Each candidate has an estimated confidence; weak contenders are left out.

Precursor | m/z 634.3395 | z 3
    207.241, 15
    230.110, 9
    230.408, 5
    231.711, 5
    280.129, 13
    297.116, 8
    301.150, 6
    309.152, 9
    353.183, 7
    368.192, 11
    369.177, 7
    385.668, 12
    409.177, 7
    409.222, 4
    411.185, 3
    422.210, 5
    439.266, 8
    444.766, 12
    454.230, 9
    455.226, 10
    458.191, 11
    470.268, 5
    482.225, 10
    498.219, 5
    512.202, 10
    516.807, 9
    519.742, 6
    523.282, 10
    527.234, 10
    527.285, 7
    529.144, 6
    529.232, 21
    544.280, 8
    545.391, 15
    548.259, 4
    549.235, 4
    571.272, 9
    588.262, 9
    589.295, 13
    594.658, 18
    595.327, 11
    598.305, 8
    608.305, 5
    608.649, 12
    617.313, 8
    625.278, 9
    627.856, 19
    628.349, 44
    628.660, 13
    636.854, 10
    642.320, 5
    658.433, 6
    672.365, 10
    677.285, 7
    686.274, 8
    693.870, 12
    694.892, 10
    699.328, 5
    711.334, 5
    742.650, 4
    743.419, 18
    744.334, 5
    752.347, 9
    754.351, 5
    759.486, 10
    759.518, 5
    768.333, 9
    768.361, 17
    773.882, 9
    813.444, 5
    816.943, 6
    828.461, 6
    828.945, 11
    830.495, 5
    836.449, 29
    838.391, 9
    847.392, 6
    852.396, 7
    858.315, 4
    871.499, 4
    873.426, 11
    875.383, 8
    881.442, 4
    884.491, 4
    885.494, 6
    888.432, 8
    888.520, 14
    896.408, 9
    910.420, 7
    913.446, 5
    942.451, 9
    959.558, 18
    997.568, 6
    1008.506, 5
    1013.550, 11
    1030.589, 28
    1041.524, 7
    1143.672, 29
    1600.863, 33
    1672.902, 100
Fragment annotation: 658.43 = y6, 759.49 = y7 +T, 888.52 = y8 +E, 444.77 = y8++, 959.56 = y9 +A, 1030.59 = y10 +A, 1143.67 = y11 +L, 693.87 = y13++ +DQ, 743.42 = y14++ +V, 1600.86 = y15 +D, 836.45 = y16++ +A, 230.11 = b2 +TQ, 301.15 = b3 +A, 942.45 = b9, 871.50 = y8-NH3, 1013.55 = y10-NH3, 627.86 = y12-NH3++, 498.22 = b5-NH3, 628.66 = precursor-NH3+++, 458.19 = int DVDQ
Plausible peptides:
* TQADVDQLAAETNKLGVK, 99%
Modifications: none
Chemical formula: C80H137N23O30
Calculated monoisotopic mass: 1899.9902 Da
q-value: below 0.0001
Taxon: Flavobacterium johnsoniae
Observed mass: 1899.997 Da
Residues whose order the peaks leave open: T1-Q2, D6-Q7, N13-K18

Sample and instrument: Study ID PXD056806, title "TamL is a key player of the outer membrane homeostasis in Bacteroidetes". In terms of species, the sample is from Flavobacterium johnsoniae. Sample details: medium: CYE medium. Enzyme used for proteolysis: trypsin. Mass spectrometer: timsTOF Pro.